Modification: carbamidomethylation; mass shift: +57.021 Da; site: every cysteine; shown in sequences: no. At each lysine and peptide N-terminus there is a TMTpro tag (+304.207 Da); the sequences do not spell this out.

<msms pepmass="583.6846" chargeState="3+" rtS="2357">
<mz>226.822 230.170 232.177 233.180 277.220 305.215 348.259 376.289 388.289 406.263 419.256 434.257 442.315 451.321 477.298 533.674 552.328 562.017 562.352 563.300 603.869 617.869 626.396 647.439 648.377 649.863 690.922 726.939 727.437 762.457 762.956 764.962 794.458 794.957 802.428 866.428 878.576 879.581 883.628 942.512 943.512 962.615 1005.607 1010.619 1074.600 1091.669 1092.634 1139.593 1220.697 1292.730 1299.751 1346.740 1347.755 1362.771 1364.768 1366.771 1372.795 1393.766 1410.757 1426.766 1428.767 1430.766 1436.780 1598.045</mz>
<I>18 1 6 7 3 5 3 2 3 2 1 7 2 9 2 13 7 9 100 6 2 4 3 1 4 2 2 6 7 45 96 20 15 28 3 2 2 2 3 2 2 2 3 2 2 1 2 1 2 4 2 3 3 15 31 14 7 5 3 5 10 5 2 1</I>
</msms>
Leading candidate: EEM(+15.99)GVKK (confidence 90%)
Formula: C58[13C]21H136N12[15N]6O22S
Calculated mass: 1748.0324 Da
Bonds covered: 4 of 6
Measured neutral mass: 1748.032 Da
Peaks accounted for:
ion	m/z
p-CH4SO+++	562.35
y1	451.32
b1	434.26
b2	563.30
intact tag	305.22
y2	883.63
b5-CH4SO	802.43
a1	406.26
y2++	442.32
b6++	649.86
b5	866.43

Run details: For digestion, trypsin was used. Instrument of acquisition: Orbitrap Fusion Lumos.